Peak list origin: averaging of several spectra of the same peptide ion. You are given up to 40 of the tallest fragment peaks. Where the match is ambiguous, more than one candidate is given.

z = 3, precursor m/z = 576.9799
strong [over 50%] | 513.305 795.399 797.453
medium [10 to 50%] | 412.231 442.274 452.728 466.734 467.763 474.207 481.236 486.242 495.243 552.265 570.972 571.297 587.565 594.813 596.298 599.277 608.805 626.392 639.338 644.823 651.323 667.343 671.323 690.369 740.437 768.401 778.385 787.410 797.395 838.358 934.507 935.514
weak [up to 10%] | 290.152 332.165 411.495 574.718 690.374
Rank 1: RPSAPSAQHGNLAAPVR [99%]
Modifications: none; Matched intensity: 70%; Bonds covered: 9 of 16; Order not fixed by the main ion series: R1-A4, P5-S6, A14-R17
Interpreted peaks:
  412.23 b(4)
  442.27 y(4)
  466.73 b(9)^2+
  467.76 y(9)^2+
  486.24 b(10)-H2O^2+
  495.24 b(10)^2+
  513.31 y(5)
  552.27 b(11)^2+
  570.97 p-H2O^3+
  571.30 p-NH3^3+
  596.30 b(6)
  608.81 b(12)^2+
  626.39 y(6)
  667.34 b(7)
  671.32 b(14)-NH3^2+
  740.44 y(7)
  778.39 b(8)-NH3
  795.40 b(8)
  797.45 y(8)
  934.51 y(9)

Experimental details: Sample source (organism): Zea mays. The fragmentation method was CID.